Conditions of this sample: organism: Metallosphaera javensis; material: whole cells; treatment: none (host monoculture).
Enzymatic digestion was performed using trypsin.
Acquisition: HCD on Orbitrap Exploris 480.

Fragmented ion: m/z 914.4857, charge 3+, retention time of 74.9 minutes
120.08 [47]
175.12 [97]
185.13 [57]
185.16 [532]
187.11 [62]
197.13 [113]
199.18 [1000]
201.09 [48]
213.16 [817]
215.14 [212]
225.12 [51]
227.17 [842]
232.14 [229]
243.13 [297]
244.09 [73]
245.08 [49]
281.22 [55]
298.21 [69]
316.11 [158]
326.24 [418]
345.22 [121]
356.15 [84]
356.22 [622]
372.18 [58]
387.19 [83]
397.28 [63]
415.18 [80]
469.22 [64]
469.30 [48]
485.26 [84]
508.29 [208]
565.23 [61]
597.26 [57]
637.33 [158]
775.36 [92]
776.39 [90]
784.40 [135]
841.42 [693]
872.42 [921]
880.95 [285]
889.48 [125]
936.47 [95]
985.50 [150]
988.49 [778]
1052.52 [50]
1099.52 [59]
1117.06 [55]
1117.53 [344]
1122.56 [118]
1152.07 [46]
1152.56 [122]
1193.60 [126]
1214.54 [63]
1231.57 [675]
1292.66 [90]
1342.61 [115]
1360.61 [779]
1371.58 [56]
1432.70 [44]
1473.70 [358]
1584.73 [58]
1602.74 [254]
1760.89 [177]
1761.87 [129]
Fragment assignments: 565.23 y4, 775.36 y6 +PL, 872.42 y7 +P, 985.50 y8 +L, 1122.56 y9 +H, 1193.60 y10 +A, 1292.66 y11 +V, 1760.89 y15, 880.95 y15²⁺, 1152.07 y20²⁺, 213.16 b2 +LV, 326.24 b3 +L, 387.19 y3-H2O, 936.47 y16-NH3²⁺, 185.16 a2, 298.21 int(LIA), 316.11 int(AED), 356.15 int(PEE), 372.18 int(EEI), 397.28 int(VLIA), 415.18 int(AEDV), 1152.56 y20²⁺ 13C
Top hit: LVLIAEDVQPEEIVAHLPPLC(+57.02)EEK (0.90)
PTMs: carbamidomethylation on C21 | Chemical formula: C123H201N29O39S | Theoretical neutral mass: 2740.4357 Da | Explained intensity: 33% | Neutral mass: 2740.435 Da